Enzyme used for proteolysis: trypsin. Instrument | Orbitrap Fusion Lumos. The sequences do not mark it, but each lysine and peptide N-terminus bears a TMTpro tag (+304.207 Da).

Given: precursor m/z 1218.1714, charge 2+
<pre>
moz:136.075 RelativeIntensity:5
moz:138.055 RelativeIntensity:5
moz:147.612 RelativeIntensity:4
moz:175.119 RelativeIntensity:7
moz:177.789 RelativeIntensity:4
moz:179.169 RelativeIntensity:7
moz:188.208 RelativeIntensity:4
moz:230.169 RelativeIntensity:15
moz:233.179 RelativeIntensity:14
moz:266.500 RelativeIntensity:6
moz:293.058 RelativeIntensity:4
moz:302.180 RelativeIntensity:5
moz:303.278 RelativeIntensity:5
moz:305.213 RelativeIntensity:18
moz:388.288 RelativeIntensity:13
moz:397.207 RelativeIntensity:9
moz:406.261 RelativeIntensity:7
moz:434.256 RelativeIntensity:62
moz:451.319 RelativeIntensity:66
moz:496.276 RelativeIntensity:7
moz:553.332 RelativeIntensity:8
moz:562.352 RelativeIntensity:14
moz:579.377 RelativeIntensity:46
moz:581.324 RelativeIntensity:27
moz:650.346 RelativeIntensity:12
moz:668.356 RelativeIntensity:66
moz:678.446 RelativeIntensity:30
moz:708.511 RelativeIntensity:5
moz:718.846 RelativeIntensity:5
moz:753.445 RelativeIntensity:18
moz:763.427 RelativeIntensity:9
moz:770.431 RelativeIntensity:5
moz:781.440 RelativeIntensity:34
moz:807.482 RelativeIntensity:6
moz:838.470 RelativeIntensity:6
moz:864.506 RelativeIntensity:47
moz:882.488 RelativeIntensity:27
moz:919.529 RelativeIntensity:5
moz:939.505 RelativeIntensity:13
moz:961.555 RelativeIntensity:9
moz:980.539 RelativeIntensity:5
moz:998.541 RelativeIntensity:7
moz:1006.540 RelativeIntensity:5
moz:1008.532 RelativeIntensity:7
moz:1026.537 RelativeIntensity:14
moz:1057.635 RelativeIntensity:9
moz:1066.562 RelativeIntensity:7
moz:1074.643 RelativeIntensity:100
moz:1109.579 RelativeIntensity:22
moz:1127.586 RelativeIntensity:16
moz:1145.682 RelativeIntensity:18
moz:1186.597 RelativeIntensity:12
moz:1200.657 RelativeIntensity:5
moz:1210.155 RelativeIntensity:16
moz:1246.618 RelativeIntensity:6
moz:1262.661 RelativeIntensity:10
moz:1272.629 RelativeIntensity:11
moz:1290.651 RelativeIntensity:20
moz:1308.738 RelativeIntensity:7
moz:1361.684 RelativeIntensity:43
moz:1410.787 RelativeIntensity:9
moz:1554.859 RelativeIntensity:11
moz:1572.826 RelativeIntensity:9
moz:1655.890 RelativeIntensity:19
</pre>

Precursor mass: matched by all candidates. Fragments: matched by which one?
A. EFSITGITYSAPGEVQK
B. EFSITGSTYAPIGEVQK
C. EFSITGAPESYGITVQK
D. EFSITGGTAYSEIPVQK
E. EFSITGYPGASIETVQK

Best fit: B

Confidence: 0.99
Assignments:
451.319 y1
579.377 y2
678.446 y3
807.482 y4
864.506 y5
1074.643 y7
1145.682 y8
1308.738 y9
434.256 b1
581.324 b2
668.356 b3
781.440 b4
882.488 b5
939.505 b6
1026.537 b7
1127.586 b8
1290.651 b9
1361.684 b10
562.352 y2-NH3
650.346 b3-H2O
763.427 b4-H2O
1008.532 b7-H2O
1109.579 b8-H2O
1272.629 b9-H2O
406.261 a1
553.332 a2
753.445 a4
998.541 a7
1262.661 a9
397.207 int(PIGE)
496.276 int(PIGEV)
136.075 immonium Y
305.213 intact tag